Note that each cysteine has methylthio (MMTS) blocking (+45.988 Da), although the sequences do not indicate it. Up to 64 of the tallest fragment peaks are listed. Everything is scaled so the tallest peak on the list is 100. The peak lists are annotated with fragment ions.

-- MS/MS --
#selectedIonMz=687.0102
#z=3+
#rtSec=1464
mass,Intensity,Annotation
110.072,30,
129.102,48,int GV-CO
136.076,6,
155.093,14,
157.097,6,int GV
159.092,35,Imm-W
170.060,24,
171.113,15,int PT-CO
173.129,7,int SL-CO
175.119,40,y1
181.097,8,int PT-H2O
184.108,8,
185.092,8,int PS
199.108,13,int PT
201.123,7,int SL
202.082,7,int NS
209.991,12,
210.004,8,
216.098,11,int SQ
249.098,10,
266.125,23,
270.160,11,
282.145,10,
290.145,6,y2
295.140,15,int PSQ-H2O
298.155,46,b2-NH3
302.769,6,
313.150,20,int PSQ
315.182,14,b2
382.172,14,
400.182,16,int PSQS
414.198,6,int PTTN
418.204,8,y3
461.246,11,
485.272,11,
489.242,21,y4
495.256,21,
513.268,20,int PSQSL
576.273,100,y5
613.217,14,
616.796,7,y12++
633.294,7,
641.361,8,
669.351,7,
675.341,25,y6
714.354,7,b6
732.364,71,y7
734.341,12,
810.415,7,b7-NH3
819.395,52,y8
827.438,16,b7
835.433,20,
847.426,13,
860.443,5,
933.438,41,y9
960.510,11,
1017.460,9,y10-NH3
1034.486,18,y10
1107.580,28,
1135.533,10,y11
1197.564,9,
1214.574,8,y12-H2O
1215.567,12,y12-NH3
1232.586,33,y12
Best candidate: WKPSQSLPTTNSGVSAQDR
Probability correct: 99%
Elemental formula: C87H139N27O31
Monoisotopic mass: 2058.0130 Da
Mass error: -2.1 ppm
Intensity explained: 69%
Bond coverage: 14 of 18
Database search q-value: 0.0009
Protein match: Enhancer of filamentation 1 (NEDD9, Q14511)
Residues: 687-705
Neutral mass: 2058.009 Da
Residues whose order the peaks leave open: W1-K2, P3-S6

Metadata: The study's record names Caenorhabditis elegans and Homo sapiens. The enzyme used for digestion was trypsin. Acquired with HCD fragmentation.